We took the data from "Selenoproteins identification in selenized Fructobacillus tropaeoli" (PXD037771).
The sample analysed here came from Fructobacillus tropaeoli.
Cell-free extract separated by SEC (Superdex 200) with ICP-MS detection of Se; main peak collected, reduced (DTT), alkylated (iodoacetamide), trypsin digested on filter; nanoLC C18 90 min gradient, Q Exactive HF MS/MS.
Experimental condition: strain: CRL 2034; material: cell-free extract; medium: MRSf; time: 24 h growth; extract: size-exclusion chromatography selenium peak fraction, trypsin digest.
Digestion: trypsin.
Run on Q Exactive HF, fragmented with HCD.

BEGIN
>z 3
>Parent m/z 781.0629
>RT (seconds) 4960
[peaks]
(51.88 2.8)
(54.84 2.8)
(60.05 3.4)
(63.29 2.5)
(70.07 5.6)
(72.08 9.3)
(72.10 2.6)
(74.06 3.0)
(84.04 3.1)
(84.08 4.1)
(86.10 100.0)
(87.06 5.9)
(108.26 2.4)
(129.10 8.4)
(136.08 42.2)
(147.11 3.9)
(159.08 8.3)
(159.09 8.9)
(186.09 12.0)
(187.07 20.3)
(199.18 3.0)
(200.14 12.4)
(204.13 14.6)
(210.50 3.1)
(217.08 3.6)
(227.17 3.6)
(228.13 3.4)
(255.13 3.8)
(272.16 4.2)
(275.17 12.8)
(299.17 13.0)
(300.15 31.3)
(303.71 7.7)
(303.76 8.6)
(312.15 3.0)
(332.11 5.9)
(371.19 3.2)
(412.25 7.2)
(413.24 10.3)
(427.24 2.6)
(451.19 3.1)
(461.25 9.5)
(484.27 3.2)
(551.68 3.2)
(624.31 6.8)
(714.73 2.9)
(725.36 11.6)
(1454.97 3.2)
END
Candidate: DALLANILTDDYANITYWAGK
Confidence: 99%
Modifications: none; Calculated monoisotopic mass: 2340.1638 Da; Precursor mass error: +1.3 ppm; Intensity explained: 83%; Bond coverage: 10 of 20; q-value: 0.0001; From protein: Contains 4VR domain (FTRO_0013440, A0A3F3H134); Residues: 26-46; Measured neutral mass: 2340.167 Da; Stretches of unproven order: D1-A2, N6-I15
Explained peaks:
y1++ 74.06
imm. K-NH3 84.08
imm. L/I 86.10
imm. N 87.06
y1-H2O+ 129.10
imm. Y 136.08
y1+ 147.11
a2+ 159.08
imm. W 159.09
AN internal 186.09
b2+ 187.07
LL-CO internal 199.18
NI-CO internal 200.14
y2+ 204.13
TD internal 217.08
LL internal 227.17
NI internal 228.13
a3+ 272.16
y3+ 275.17
LAN internal 299.17
b3+ 300.15
TDD internal 332.11
LLAN internal 412.25
b4+ 413.24
TYW internal 451.19
y4+ 461.25
b5+ 484.27
y5+ 624.31
y6+ 725.36